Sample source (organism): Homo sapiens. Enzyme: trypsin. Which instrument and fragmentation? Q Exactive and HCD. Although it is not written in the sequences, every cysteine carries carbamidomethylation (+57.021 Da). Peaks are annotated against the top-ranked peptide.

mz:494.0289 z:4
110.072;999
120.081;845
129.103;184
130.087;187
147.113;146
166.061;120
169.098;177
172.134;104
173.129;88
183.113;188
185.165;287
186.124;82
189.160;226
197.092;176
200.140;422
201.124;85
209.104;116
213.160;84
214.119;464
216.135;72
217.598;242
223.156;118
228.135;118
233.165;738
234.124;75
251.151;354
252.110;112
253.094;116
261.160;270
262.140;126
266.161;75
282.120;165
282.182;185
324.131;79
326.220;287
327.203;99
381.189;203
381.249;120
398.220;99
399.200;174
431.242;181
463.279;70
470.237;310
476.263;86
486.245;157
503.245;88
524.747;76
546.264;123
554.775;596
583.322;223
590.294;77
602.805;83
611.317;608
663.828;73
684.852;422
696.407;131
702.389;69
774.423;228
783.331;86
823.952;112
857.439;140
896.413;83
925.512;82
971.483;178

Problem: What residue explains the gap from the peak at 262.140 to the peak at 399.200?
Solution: The match is histidine (H): gap 137.060, residue mass 137.059.

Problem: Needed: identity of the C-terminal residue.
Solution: Lysine (K)

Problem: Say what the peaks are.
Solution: 147.113 y1+, 262.140 y2+, 399.200 y3+, 470.237 y4+, 583.322 y5+, 696.407 y6+, 925.512 y8+, 702.389 y11++, 774.423 y13++, 823.952 y14++, 214.119 b2+, 327.203 b3+, 129.103 y1-H2O+, 130.087 y1-NH3+, 381.189 y3-H2O+, 197.092 b2-NH3+, 186.124 a2+, 282.120 internal SGH, 324.131 internal AHD, 110.072 Imm-H

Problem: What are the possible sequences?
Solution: {"VNLVSGHVK(gg)TQLIAHDK": "99%"}